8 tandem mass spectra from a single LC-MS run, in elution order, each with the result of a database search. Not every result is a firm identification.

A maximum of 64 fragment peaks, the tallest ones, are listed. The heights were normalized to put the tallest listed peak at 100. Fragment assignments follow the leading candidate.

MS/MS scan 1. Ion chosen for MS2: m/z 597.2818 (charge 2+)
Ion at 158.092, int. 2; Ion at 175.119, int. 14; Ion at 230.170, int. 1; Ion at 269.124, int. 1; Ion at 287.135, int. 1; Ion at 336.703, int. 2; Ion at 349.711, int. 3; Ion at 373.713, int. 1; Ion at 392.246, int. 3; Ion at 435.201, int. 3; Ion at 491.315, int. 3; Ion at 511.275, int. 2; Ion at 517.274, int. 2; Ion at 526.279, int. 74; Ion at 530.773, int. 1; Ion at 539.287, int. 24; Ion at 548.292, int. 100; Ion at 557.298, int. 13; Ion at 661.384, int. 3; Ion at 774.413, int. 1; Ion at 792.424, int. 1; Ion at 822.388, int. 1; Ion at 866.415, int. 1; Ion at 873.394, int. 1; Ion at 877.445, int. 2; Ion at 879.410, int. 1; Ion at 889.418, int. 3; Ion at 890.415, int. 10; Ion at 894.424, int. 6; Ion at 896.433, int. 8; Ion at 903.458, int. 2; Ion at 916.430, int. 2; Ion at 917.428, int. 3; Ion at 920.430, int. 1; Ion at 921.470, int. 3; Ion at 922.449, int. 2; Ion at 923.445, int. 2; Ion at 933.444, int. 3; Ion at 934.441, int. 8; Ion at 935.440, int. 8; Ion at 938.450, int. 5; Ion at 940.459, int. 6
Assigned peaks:
175.119 → y1
435.201 → y3
392.246 → b1
491.315 → b2
158.092 → y1-17
287.135 → y2-17
661.384 → b4-98
792.424 → b5-98
921.470 → b6-98
548.292 → prec-98(2+)
Possible identities: {"(+304.21)-SVTS(+79.97)MER": "65%", "(+304.21)-SVT(+79.97)SMER": "35%"}

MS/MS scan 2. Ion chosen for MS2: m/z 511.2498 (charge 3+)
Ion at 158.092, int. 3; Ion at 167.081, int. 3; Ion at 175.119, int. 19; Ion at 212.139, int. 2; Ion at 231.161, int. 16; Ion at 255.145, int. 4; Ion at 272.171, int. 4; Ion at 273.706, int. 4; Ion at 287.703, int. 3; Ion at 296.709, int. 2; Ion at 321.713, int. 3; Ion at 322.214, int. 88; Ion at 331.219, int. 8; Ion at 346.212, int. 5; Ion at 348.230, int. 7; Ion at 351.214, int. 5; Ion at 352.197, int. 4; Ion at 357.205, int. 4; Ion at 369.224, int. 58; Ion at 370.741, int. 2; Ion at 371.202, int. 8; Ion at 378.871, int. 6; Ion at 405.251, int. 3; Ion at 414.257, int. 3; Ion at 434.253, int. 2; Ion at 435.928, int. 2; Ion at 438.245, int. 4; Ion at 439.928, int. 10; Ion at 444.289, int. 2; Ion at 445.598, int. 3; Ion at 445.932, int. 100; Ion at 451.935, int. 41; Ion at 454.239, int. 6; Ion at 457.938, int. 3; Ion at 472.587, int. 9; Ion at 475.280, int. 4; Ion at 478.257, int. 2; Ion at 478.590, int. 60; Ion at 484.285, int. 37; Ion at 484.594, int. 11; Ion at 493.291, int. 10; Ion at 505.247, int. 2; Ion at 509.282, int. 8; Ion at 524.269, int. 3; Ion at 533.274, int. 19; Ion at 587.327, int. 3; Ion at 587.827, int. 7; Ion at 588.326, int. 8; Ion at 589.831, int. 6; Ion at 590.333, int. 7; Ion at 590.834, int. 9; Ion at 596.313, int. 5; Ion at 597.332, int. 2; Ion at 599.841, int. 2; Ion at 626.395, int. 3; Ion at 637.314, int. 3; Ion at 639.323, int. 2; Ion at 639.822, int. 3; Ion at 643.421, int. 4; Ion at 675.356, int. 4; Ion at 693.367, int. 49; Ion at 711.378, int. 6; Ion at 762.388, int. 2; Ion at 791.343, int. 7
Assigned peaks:
175.119 → y1
272.171 → y2
369.224 → y3
791.343 → y7
231.161 → b1(2+)
287.703 → b2(2+)
371.202 → b3(2+)
158.092 → y1-17
255.145 → y2-17
351.214 → y3-18
352.197 → y3-17
438.245 → y4-98
509.282 → y5-98
596.313 → y6-98
693.367 → y7-98
643.421 → b3-98
322.214 → b3-98(2+)
370.741 → b4-98(2+)
414.257 → b5-98(2+)
454.239 → b5-18(2+)
533.274 → b7-98(2+)
478.590 → prec-98(3+)
505.247 → prec-18(3+)
Possible identities: {"(+304.21)-RLS(+79.97)PSAS(+79.97)PPR": "90%", "(+304.21)-RLS(+79.97)PS(+79.97)ASPPR": "10%"}
Modifications: a TMTpro tag on the N-terminus, phosphorylation on S3 and phosphorylation on S7 | Chemical formula: C53[13C]7H105N17[15N]2O23P2 | Error: -0.4 ppm | Residues whose order the peaks leave open: P4-S7

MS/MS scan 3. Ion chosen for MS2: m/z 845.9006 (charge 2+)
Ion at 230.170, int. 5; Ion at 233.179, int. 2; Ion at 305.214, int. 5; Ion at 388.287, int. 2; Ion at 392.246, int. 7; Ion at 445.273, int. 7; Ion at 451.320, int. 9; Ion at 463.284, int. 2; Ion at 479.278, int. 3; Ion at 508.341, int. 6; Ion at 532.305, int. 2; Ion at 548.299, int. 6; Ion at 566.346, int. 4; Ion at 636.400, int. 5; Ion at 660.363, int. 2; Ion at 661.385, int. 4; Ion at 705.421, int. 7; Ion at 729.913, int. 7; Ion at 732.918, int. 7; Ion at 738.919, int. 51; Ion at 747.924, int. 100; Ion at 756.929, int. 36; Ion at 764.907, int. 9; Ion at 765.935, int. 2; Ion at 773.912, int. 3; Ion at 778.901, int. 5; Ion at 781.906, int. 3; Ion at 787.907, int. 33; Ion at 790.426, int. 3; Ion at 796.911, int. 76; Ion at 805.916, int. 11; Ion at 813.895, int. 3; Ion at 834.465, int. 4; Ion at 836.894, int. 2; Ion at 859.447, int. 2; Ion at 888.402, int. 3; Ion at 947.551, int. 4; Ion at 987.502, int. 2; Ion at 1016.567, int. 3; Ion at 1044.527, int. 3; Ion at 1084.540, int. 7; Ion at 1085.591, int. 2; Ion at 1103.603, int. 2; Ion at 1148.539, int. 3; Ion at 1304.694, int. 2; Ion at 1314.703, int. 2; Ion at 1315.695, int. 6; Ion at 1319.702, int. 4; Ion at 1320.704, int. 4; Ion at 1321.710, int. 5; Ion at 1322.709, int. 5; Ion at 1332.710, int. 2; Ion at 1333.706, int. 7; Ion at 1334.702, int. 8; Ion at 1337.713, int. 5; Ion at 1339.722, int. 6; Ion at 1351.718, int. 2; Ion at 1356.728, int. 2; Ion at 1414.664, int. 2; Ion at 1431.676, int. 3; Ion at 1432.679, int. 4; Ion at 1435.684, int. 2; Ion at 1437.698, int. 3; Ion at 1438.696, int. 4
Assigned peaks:
451.320 → y1
508.341 → y2
636.400 → y3
392.246 → b1
479.278 → b2
888.402 → b5
705.421 → y4-98
834.465 → y5-98
947.551 → y6-98
548.299 → b3-98
661.385 → b4-98
790.426 → b5-98
796.911 → prec-98(2+)
836.894 → prec-18(2+)
305.214 → cleaved tag
Possible identities: {"(+304.21)-SSS(+79.97)LES(+79.97)QGK(+304.21)": "95%"}
Modifications: a TMTpro tag on the N-terminus, phosphorylation on S3, phosphorylation on S6 and a TMTpro tag on K9 | Chemical formula: C52[13C]14H115N13[15N]4O29P2 | Error: -0.4 ppm | Residues whose order the peaks leave open: S3-E5

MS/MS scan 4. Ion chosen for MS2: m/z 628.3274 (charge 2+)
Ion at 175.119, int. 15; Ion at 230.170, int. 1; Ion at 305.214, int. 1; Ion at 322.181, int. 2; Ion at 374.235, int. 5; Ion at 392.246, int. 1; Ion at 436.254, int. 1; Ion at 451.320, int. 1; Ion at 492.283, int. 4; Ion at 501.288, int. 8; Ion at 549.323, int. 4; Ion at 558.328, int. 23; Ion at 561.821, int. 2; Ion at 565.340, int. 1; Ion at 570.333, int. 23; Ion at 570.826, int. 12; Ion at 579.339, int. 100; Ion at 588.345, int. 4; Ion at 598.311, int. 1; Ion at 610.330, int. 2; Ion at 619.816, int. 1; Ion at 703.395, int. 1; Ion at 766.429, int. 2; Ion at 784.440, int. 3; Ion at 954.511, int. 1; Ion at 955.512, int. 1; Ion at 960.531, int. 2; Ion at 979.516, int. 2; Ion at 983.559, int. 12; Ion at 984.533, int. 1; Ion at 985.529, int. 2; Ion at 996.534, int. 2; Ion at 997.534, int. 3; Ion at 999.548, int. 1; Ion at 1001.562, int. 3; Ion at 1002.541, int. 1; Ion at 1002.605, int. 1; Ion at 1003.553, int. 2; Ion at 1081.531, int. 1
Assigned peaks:
175.119 → y1
784.440 → y6
1081.531 → b6
766.429 → y6-18
983.559 → b6-98
492.283 → b6-98(2+)
579.339 → prec-98(2+)
619.816 → prec-17(2+)
610.330 → int PIRQD
305.214 → cleaved tag
Possible identities: {"(+304.21)-S(+79.97)PIRQDR": "90%"}
Modifications: a TMTpro tag on the N-terminus and phosphorylation on S1 | Chemical formula: C43[13C]7H88N15[15N]2O18P | Error: -0.3 ppm | Residues whose order the peaks leave open: P2-D6

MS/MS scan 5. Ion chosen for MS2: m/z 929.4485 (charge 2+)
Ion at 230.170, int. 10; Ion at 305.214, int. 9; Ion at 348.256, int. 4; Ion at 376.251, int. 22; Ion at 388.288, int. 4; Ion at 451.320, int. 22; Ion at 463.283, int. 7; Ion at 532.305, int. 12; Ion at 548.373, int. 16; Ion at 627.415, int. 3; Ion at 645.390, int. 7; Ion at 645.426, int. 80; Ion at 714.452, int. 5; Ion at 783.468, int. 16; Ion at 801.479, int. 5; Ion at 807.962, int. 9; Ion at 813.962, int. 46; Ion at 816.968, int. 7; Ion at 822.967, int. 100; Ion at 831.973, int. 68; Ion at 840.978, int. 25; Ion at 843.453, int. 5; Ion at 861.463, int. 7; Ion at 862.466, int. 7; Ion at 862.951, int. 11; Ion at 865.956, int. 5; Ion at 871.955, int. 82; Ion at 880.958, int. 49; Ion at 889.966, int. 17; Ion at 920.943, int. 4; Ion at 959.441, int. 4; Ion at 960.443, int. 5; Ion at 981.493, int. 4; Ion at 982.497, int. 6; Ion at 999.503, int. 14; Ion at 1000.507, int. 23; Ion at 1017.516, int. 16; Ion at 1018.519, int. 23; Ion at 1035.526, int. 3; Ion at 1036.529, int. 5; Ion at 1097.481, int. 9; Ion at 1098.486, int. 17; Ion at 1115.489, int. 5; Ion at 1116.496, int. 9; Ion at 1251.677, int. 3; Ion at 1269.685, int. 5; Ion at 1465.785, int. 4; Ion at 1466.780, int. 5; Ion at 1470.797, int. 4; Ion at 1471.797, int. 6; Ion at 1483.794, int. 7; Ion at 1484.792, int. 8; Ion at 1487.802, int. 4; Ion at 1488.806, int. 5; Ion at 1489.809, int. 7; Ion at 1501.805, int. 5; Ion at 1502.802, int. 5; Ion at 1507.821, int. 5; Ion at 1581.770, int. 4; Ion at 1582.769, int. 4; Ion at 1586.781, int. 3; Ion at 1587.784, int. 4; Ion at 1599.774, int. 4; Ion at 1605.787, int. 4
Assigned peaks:
451.320 → y1
548.373 → y2
645.426 → y3
376.251 → b1
463.283 → b2
959.441 → b6
627.415 → y3-18
714.452 → y4-98
801.479 → y5-98
532.305 → b3-98
645.390 → b4-98
861.463 → b6-98
1115.489 → b8-98
348.256 → a1
920.943 → prec-17(2+)
305.214 → cleaved tag
862.466 → b6-98 iso1
Possible identities: {"(+304.21)-ASS(+79.97)LSESS(+79.97)PPK(+304.21)": "85%", "(+304.21)-ASSLS(+79.97)ESS(+79.97)PPK(+304.21)": "10%"}
Modifications: a TMTpro tag on the N-terminus, phosphorylation on S3, phosphorylation on S8 and a TMTpro tag on K11 | Chemical formula: C61[13C]14H128N14[15N]4O31P2 | Error: +0.3 ppm | Residues whose order the peaks leave open: S3-E6, S7-S8

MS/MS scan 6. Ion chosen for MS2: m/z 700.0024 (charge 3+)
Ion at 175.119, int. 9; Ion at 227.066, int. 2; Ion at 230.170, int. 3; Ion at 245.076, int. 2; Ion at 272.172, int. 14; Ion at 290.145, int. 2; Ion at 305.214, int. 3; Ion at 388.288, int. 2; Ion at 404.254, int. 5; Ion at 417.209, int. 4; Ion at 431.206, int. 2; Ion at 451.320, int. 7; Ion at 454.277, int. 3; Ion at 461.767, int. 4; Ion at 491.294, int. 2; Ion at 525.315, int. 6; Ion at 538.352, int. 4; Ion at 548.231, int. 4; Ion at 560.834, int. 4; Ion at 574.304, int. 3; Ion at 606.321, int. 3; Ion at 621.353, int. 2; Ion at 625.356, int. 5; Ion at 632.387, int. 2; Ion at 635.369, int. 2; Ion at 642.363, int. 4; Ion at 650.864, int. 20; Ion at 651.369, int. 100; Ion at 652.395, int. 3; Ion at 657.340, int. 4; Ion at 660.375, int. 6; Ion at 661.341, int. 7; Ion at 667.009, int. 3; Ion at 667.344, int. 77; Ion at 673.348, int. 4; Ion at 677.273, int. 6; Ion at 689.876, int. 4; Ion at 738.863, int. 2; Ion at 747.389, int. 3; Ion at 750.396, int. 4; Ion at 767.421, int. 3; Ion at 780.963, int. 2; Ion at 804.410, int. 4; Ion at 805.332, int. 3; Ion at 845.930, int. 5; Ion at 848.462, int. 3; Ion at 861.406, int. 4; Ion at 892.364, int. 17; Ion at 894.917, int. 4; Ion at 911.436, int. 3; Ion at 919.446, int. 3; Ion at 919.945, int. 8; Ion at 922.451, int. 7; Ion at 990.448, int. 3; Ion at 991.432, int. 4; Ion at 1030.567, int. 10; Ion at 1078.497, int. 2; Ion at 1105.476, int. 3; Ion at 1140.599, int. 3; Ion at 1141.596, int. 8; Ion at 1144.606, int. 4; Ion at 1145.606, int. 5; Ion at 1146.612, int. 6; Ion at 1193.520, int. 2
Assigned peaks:
451.320 → y1
404.254 → y4(2+)
461.767 → y5(2+)
621.353 → b3
750.396 → b4
1078.497 → b8-98
1193.520 → b9-98
667.344 → prec-98(3+)
305.214 → cleaved tag
Possible identities: {"(+304.21)-TSQEGSS(+79.97)DDAERK(+304.21)": "45%", "(+304.21)-TSQEGS(+79.97)SDDAERK(+304.21)": "45%"}

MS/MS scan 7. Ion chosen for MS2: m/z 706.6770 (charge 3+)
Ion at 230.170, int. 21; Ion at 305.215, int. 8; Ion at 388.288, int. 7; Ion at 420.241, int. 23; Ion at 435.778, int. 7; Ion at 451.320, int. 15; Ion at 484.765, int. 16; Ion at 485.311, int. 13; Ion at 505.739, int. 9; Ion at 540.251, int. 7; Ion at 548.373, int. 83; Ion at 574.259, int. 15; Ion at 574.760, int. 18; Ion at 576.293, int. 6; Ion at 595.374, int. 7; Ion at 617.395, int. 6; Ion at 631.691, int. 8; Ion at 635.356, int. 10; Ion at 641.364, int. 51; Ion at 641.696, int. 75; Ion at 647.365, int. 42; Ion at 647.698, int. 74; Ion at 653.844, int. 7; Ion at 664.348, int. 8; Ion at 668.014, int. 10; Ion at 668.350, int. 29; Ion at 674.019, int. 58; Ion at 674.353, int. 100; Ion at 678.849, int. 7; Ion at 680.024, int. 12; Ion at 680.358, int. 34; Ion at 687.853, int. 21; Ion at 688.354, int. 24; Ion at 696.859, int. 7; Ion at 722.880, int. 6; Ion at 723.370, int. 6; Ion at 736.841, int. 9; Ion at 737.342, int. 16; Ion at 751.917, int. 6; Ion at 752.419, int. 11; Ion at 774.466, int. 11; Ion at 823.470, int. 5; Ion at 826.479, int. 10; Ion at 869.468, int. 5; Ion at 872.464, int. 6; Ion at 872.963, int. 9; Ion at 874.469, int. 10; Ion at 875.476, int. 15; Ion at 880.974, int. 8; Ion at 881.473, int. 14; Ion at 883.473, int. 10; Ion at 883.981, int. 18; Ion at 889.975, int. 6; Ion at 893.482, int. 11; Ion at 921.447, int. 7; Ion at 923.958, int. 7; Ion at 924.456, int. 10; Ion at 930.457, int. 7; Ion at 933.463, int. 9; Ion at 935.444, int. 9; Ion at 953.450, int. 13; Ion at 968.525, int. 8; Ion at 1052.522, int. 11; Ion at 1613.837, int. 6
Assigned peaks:
451.320 → y1
548.373 → y2
968.525 → y5
484.765 → y5(2+)
722.880 → y9(2+)
420.241 → b1
617.395 → y3-98
435.778 → y5-98(2+)
485.311 → y6-98(2+)
576.293 → b3-98
723.370 → b4-98
953.450 → b6-98
1052.522 → b7-98
736.841 → b10-98(2+)
674.019 → prec-98(3+)
305.215 → cleaved tag
674.353 → prec-98(3+) iso1
Possible identities: {"(+304.21)-DSS(+79.97)FTEVPRS(+79.97)PK(+304.21)": "65%", "(+304.21)-DS(+79.97)SFTEVPRS(+79.97)PK(+304.21)": "30%"}

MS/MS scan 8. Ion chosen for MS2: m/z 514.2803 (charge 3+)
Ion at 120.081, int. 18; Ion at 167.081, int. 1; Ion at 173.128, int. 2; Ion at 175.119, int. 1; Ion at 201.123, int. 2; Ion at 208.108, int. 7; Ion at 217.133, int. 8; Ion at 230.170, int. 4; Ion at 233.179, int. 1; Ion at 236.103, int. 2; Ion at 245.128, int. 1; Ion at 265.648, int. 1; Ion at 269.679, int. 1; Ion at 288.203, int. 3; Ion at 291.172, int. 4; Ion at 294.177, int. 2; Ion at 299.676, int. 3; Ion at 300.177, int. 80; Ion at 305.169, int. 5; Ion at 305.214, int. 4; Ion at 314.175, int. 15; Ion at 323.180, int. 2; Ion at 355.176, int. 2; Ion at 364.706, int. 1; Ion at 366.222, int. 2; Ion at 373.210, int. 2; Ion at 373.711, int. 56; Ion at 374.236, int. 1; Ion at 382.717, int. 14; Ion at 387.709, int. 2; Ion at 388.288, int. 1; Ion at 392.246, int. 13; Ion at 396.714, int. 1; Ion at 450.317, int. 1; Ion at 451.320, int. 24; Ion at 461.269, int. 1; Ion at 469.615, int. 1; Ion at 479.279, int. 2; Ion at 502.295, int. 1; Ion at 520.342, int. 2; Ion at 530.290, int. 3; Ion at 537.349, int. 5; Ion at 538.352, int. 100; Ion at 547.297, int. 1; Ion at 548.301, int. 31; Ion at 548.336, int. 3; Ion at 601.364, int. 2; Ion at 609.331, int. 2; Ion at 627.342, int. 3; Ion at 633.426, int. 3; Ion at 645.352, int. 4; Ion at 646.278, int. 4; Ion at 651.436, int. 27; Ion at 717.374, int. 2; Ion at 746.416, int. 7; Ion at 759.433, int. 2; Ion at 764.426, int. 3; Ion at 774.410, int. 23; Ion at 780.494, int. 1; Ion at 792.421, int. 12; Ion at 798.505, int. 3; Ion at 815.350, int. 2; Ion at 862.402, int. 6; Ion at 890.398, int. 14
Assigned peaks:
451.320 → y1
538.352 → y2
269.679 → y2(2+)
651.436 → y3
798.505 → y4
392.246 → b1
479.279 → b2
646.278 → b3
890.398 → b5
520.342 → y2-18
633.426 → y3-18
780.494 → y4-18
461.269 → b2-18
548.301 → b3-98
645.352 → b4-98
792.421 → b5-98
862.402 → a5
173.128 → int LS-28
201.123 → int LS
217.133 → int PF-28
245.128 → int PF
120.081 → imm(F)
305.214 → cleaved tag
Possible identities: {"(+304.21)-SSS(+79.97)PFLSK(+304.21)": "98%"}
Modifications: a TMTpro tag on the N-terminus, phosphorylation on S3 and a TMTpro tag on K8 | Chemical formula: C54[13C]14H112N11[15N]4O22P | Error: -0.3 ppm | Residues whose order the peaks leave open: none

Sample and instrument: Species: Homo sapiens. Peptides were generated by digestion with trypsin. Data were collected with HCD fragmentation on Orbitrap Ascend.